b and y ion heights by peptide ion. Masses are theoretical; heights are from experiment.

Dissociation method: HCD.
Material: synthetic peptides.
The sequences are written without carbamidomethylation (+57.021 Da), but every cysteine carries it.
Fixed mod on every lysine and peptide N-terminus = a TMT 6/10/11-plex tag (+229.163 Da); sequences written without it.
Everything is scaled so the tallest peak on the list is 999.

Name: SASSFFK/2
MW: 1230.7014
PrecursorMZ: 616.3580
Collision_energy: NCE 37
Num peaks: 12
317.202 440 b1
376.276 999 y1
388.239 280 b2
475.271 240 b3
523.344 400 y2
562.303 380 b4
670.413 240 y3
709.372 330 b5
757.445 250 y4
844.477 330 y5
856.440 200 b6
915.514 220 y6

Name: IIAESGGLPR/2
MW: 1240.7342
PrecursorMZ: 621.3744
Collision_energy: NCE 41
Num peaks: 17
175.119 356 y1
272.172 493 y2
343.254 999 b1
385.256 55 y3
442.277 68 y4
456.338 534 b2
499.299 150 y5
527.375 424 b3
586.331 657 y6
656.418 397 b4
715.373 123 y7
743.450 150 b5
786.410 438 y8
800.472 287 b6
857.493 944 b7
899.495 739 y9
970.577 137 b8

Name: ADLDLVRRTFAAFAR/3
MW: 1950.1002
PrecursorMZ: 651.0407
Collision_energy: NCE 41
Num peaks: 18
175.119 999 y1
246.156 80 y2
301.207 160 b1
393.224 60 y3
416.234 579 b2
464.262 50 y4
470.262 140 y8++
506.803 120 b7++
529.318 160 b3
535.299 90 y5
644.345 899 b4
654.388 250 y11++
682.367 150 y6
757.429 250 b5
768.444 60 y13++
783.415 260 y7
856.498 100 b6
889.002 260 b14++

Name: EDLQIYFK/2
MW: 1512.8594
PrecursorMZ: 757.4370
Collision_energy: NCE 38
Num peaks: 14
359.213 260 b1
376.276 400 y1
474.240 999 b2
523.344 350 y2
587.324 300 b3
686.407 440 y3
715.382 809 b4
799.492 170 y4
828.466 300 b5
927.550 80 y5
991.530 150 b6
1040.634 90 y6
1138.598 30 b7
1155.661 30 y7

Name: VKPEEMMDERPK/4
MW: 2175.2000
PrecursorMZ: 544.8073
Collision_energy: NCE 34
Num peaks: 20
237.168 20 y2++
315.218 60 y3++
329.239 20 b1
343.752 70 b2++
376.276 40 y1
379.740 999 y4++
437.253 30 y5++
456.800 30 b4++
473.328 110 y2
521.321 60 b5++
568.294 20 y7++
568.634 40 b10+++
586.841 60 b6++
616.664 20 y11+++
632.815 10 y8++
652.361 40 b7++
686.497 10 b2
709.875 659 b8++
745.863 40 y10++
774.396 20 b9++

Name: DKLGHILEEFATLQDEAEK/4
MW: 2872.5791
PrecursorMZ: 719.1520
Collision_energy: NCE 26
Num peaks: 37
288.681 36 y3++
345.197 18 b1
353.203 36 y4++
376.276 749 y1
410.716 36 y5++
455.615 36 b8+++
474.745 232 y6++
498.629 250 b9+++
505.318 999 y2
531.287 54 y7++
547.652 303 b10+++
561.855 89 b6++
571.331 535 b11+++
576.355 945 y3
581.811 36 y8++
605.014 642 b12+++
618.397 107 b7++
642.708 125 b13+++
682.919 89 b8++
685.394 321 b14+++
705.398 392 y4
723.737 696 b15+++
747.440 285 b9++
766.751 500 b16+++
790.430 143 b17+++
820.425 767 y5
820.974 214 b10++
833.444 54 b18+++
856.493 696 b11++
907.017 553 b12++
948.484 339 y6
963.559 196 b13++
1027.588 143 b14++
1061.568 54 y7
1085.101 71 b15++
1149.623 18 b16++
1162.615 18 y8

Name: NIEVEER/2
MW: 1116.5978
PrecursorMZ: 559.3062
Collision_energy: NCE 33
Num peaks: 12
175.119 490 y1
304.162 999 y2
344.213 120 b1
433.204 20 y3
457.297 100 b2
532.273 160 y4
586.340 360 b3
661.315 60 y5
685.408 200 b4
774.399 60 y6
814.451 529 b5
943.493 160 b6

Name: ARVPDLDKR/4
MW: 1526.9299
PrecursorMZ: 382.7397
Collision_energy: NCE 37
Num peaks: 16
175.119 240 y1
229.158 210 b2++
266.692 999 y2++
278.692 20 b3++
301.207 70 b1
324.206 20 y3++
324.861 10 y6+++
327.218 20 b4++
380.748 160 y4++
384.732 470 b5++
438.261 90 y5++
441.274 70 b6++
486.787 180 y6++
498.787 300 b7++
536.322 20 y7++
768.457 30 b5

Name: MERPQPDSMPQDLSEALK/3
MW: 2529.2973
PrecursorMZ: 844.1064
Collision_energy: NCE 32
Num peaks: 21
376.276 400 y1
489.360 200 y2
542.276 733 b7++
560.397 333 y3
585.792 133 b8++
615.351 200 y9++
651.313 266 b9++
689.440 200 y4
763.868 133 b11++
776.472 466 y5
821.382 999 b12++
877.924 200 b13++
889.556 333 y6
921.440 133 b14++
985.961 200 b15++
1004.583 133 y7
1021.480 133 b16++
1083.545 67 b7
1229.694 200 y9
1301.618 133 b9
1447.766 133 y11

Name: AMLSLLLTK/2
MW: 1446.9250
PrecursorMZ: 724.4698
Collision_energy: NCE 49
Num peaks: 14
301.207 999 b1
376.276 280 y1
432.248 799 b2
477.323 300 y2
545.332 430 b3
590.407 160 y3
632.364 709 b4
703.492 100 y4
745.448 290 b5
816.576 30 y5
858.532 120 b6
903.608 30 y6
971.616 20 b7
1016.692 10 y7

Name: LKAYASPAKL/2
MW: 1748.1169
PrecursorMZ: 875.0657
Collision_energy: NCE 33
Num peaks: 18
343.254 190 b1
489.360 160 y2
546.845 40 b6++
560.397 30 y3
657.450 460 y4
700.512 310 b2
703.942 340 y9++
744.482 290 y5
771.549 200 b3
809.518 999 b9++
815.519 190 y6
934.613 200 b4
978.582 210 y7
1005.650 240 b5
1049.619 210 y8
1092.682 310 b6
1260.772 60 b8
1406.877 90 y9

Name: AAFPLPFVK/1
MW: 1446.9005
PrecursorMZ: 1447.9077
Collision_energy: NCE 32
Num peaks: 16
301.207 100 b1
372.244 230 b2
376.276 270 y1
475.344 130 y2
519.313 639 b3
616.366 150 b4
622.413 20 y3
719.465 999 y4
729.450 480 b5
826.502 20 b6
832.549 30 y5
929.602 589 y6
973.571 150 b7
1072.639 150 b8
1076.671 120 y7
1147.708 70 y8

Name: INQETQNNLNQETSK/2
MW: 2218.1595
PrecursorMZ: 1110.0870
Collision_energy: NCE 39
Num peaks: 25
343.254 999 b1
376.276 849 y1
457.297 779 b2
463.308 819 y2
564.355 939 y3
585.356 629 b3
693.398 529 y4
714.398 849 b4
815.446 400 b5
821.457 330 y5
935.500 440 y6
943.505 310 b6
1048.584 220 y7
1057.548 310 b7
1162.627 190 y8
1171.590 340 b8
1276.669 160 y9
1284.675 140 b9
1398.718 110 b10
1404.728 70 y10
1505.776 80 y11
1526.776 30 b11
1634.818 40 y12
1655.819 30 b12
1876.920 20 y14